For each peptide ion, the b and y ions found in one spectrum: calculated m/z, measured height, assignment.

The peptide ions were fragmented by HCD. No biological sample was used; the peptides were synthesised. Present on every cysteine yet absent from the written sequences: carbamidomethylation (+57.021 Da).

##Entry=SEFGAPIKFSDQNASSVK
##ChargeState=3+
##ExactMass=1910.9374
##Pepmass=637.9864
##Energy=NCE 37
m/e | int | ion
:-: | :-: | :-:
147.1128 | 280 | y1
217.0819 | 999 | b2
246.1812 | 120 | y2
333.2133 | 160 | y3
364.1503 | 40 | b3
420.2453 | 240 | y4
421.1718 | 50 | b4
491.2824 | 140 | y5
492.2089 | 20 | b5
605.3253 | 150 | y6
605.8068 | 340 | y11++
662.3488 | 50 | y12++
710.8752 | 280 | y13++
733.3839 | 180 | y7
746.3937 | 50 | y14++
774.9045 | 80 | y15++
848.4108 | 190 | y8
935.4429 | 340 | y9
1082.5112 | 490 | y10
1179.5681 | 10 | b11
1210.6062 | 240 | y11
1323.6903 | 50 | y12
1420.7430 | 30 | y13

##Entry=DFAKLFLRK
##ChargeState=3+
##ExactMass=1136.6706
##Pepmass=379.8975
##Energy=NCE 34
m/e | int | ion
:-: | :-: | :-:
147.1128 | 130 | y1
263.1026 | 90 | b2
282.1868 | 30 | y4++
303.2139 | 90 | y2
334.1397 | 10 | b3
338.7289 | 70 | y5++
402.7763 | 230 | y6++
416.2980 | 300 | y3
438.2949 | 290 | y7++
511.8291 | 160 | y8++
563.3664 | 659 | y4
575.3188 | 20 | b5
676.4504 | 999 | y5
804.5454 | 120 | y6
875.5825 | 30 | y7

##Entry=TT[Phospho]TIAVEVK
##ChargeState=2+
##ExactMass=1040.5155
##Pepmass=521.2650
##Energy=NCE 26
m/e | int | ion
:-: | :-: | :-:
147.1128 | 260 | y1
246.1812 | 609 | y2
283.0690 | 200 | b2
329.7103 | 30 | y6++
375.2238 | 190 | y3
380.2342 | 20 | y7++
384.1166 | 30 | b3
474.2922 | 240 | y4
545.3293 | 999 | y5
658.4134 | 669 | y6
759.4611 | 799 | y7
940.4751 | 40 | y8

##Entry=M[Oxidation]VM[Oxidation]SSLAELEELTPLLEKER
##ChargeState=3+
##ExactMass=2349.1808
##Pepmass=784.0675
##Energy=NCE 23
m/e | int | ion
:-: | :-: | :-:
247.1111 | 388 | b2
394.1465 | 212 | b3
442.7636 | 129 | y7++
481.1785 | 47 | b4
493.2875 | 47 | y8++
549.8295 | 12 | y9++
561.2991 | 35 | y4
568.2106 | 24 | b5
614.3508 | 59 | y10++
678.8721 | 24 | y11++
735.4141 | 59 | y12++
752.3317 | 47 | b7
799.9354 | 118 | y13++
835.4540 | 259 | y14++
881.3743 | 59 | b8
884.5200 | 329 | y7
891.9960 | 200 | y15++
935.5120 | 153 | y16++
979.0280 | 599 | y17++
985.5677 | 141 | y8
994.4584 | 24 | b9
1052.5458 | 999 | y18++
1098.6517 | 24 | y9
1102.0800 | 47 | y19++
1227.6943 | 24 | y10
1252.5436 | 12 | b11

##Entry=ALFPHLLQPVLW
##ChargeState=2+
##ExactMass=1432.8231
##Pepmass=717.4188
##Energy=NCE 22
m/e | int | ion
:-: | :-: | :-:
185.1284 | 40 | b2
205.0972 | 470 | y1
318.1812 | 869 | y2
332.1969 | 30 | b3
460.7713 | 110 | b8++
509.2976 | 380 | b9++
514.3024 | 490 | y4
551.8240 | 20 | y9++
558.8318 | 609 | b10++
566.3085 | 10 | b5
615.3739 | 390 | b11++
625.3582 | 30 | y10++
642.3610 | 50 | y5
679.3926 | 60 | b6
792.4767 | 150 | b7
920.5353 | 959 | b8
1017.5880 | 20 | b9
1102.6407 | 90 | y9
1116.6564 | 999 | b10
1229.7405 | 470 | b11
1249.7092 | 30 | y10

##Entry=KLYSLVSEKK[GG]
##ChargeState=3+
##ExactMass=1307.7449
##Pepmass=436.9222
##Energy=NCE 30
m/e | int | ion
:-: | :-: | :-:
242.1863 | 40 | b2
261.1557 | 100 | y1
303.1663 | 20 | y4++
352.7005 | 20 | y5++
389.2507 | 160 | y2
396.2367 | 20 | b7++
405.2496 | 60 | b3
492.2816 | 300 | b4
518.2933 | 60 | y3
605.3657 | 999 | b5
791.4662 | 30 | b7
817.4778 | 10 | y6
904.5098 | 20 | y7
920.5088 | 30 | b8
1048.6038 | 20 | b9

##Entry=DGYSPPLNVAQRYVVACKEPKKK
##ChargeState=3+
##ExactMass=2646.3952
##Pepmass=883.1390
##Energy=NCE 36
m/e | int | ion
:-: | :-: | :-:
147.1128 | 151 | y1
173.0557 | 121 | b2
275.2078 | 393 | y2
336.1190 | 696 | b3
403.3027 | 61 | y3
423.1510 | 333 | b4
500.3555 | 999 | y4
520.2038 | 61 | b5
629.3981 | 121 | y5
757.4930 | 61 | y6
817.4640 | 61 | y13++
852.9825 | 151 | y14++
902.5167 | 91 | y15++
917.5237 | 91 | y7
959.5382 | 151 | y16++
988.5608 | 151 | y8
1016.0802 | 91 | y17++
1064.6066 | 817 | y18++
1087.6293 | 91 | y9
1113.1329 | 968 | y19++
1156.6490 | 363 | y20++

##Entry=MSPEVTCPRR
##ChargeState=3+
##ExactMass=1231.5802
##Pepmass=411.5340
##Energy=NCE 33
m/e | int | ion
:-: | :-: | :-:
175.1190 | 340 | y1
219.0798 | 130 | b2
294.6554 | 40 | y4++
345.1792 | 140 | y5++
394.7134 | 699 | y6++
428.2728 | 70 | y3
459.2347 | 979 | y7++
507.7611 | 999 | y8++
551.2771 | 340 | y9++
588.3035 | 40 | y4
689.3511 | 80 | y5
788.4196 | 50 | y6
917.4622 | 30 | y7

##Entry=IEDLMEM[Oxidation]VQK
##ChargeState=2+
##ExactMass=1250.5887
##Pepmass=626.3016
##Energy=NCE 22
m/e | int | ion
:-: | :-: | :-:
147.1128 | 240 | y1
243.1339 | 869 | b2
275.1714 | 120 | y2
358.1609 | 350 | b3
374.2398 | 100 | y3
447.7248 | 10 | y7++
471.2449 | 140 | b4
505.2383 | 40 | y8++
521.2752 | 80 | y4
569.7596 | 90 | y9++
602.2854 | 70 | b5
650.3178 | 270 | y5
731.3280 | 20 | b6
781.3583 | 410 | y6
878.3634 | 40 | b7
894.4423 | 190 | y7
977.4318 | 80 | b8
1009.4693 | 999 | y8
1105.4904 | 130 | b9
1138.5118 | 190 | y9